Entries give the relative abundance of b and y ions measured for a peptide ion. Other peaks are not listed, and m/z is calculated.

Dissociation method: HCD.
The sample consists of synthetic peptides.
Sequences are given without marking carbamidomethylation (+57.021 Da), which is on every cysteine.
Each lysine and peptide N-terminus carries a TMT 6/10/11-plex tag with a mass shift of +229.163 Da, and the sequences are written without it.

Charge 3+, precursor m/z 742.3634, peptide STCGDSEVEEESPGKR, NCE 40
175.119 46 (y1)
266.692 1 (y2^2)
295.203 1 (y3^2)
317.202 32 (b1)
343.729 31 (y4^2)
387.245 66 (y5^2)
418.250 24 (b2)
451.766 35 (y6^2)
516.288 31 (y7^2)
578.281 22 (b3)
580.809 7 (y8^2)
589.398 4 (y3)
630.343 18 (y9^2)
635.302 14 (b4)
686.451 34 (y4)
694.865 3 (y10^2)
738.381 35 (y11^2)
750.329 100 (b5)
773.483 32 (y5)
795.894 3 (y12^2)
824.405 7 (y13^2)
837.361 41 (b6)
902.526 18 (y6)
904.420 10 (y14^2)
954.944 13 (y15^2)
966.404 98 (b7)
1025.986 16 (b15^2)
1031.568 17 (y7)
1065.472 25 (b8)
1160.611 24 (y8)
1194.515 19 (b9)
1259.679 14 (y9)
1323.557 11 (b10)
1388.722 4 (y10)
1452.600 7 (b11)
1475.754 7 (y11)
1539.632 3 (b12)
1590.781 3 (y12)
1647.802 5 (y13)

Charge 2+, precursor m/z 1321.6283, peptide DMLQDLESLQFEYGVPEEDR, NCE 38
175.119 51 (y1)
290.146 22 (y2)
345.197 71 (b1)
419.188 12 (y3)
476.238 61 (b2)
548.231 3 (y4)
589.322 43 (b3)
645.284 64 (y5)
717.380 28 (b4)
744.352 8 (y6)
801.374 21 (y7)
832.407 100 (b5)
945.491 21 (b6)
964.437 26 (y8)
1074.534 26 (b7)
1161.566 15 (b8)
1240.548 9 (y10)
1274.650 8 (b9)
1368.607 7 (y11)
1402.708 7 (b10)
1481.691 4 (y12)
1549.777 2 (b11)
1568.723 9 (y13)
1697.765 3 (y14)
1810.849 4 (y15)

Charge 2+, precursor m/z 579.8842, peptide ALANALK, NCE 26
301.207 38 (b1)
376.276 100 (y1)
414.291 73 (b2)
485.328 42 (b3)
489.360 24 (y2)
599.371 27 (b4)
670.409 35 (b5)
674.440 38 (y4)
745.477 45 (y5)
783.493 43 (b6)
858.561 78 (y6)

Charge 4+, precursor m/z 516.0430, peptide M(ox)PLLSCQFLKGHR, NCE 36
175.119 32 (y1)
312.178 1 (y2)
363.732 10 (y4^2)
369.199 6 (y3)
377.206 100 (b1)
420.274 12 (y5^2)
454.582 3 (y9^3)
474.258 4 (b2)
492.277 1 (y10^3)
493.809 35 (y6^2)
557.838 36 (y7^2)
587.342 36 (b3)
637.853 33 (y8^2)
681.369 87 (y9^2)
700.427 14 (b4)
726.457 2 (y4)
737.911 45 (y10^2)
787.459 5 (b5)
875.493 3 (b11^2)
986.610 2 (y6)

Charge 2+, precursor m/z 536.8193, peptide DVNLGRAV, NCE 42
118.086 13 (y1)
189.123 16 (y2)
345.197 55 (b1)
402.246 7 (y4)
442.761 25 (b6^2)
444.266 34 (b2)
478.280 3 (b7^2)
515.330 8 (y5)
558.308 100 (b3)
629.373 31 (y6)
671.393 23 (b4)
728.441 79 (y7)

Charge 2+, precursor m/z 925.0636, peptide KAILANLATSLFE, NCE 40
148.060 2 (y1)
295.129 10 (y2)
535.360 100 (b6^2)
587.428 6 (b1)
591.902 49 (b7^2)
627.421 30 (b8^2)
658.465 6 (b2)
677.945 5 (b9^2)
771.549 7 (b3)
884.633 6 (b4)
955.670 4 (b5)
1069.713 9 (b6)
1182.797 3 (b7)
1253.835 2 (b8)

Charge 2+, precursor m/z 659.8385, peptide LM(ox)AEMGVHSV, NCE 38
118.086 2 (y1)
205.118 11 (y2)
342.177 74 (y3)
343.254 24 (b1)
441.246 2 (y4)
490.290 10 (b2)
498.267 4 (y5)
557.783 16 (b8^2)
561.327 11 (b3)
601.299 10 (b9^2)
629.308 4 (y6)
690.369 28 (b4)
821.410 17 (b5)
829.387 1 (y8)
878.431 100 (b6)
977.500 74 (b7)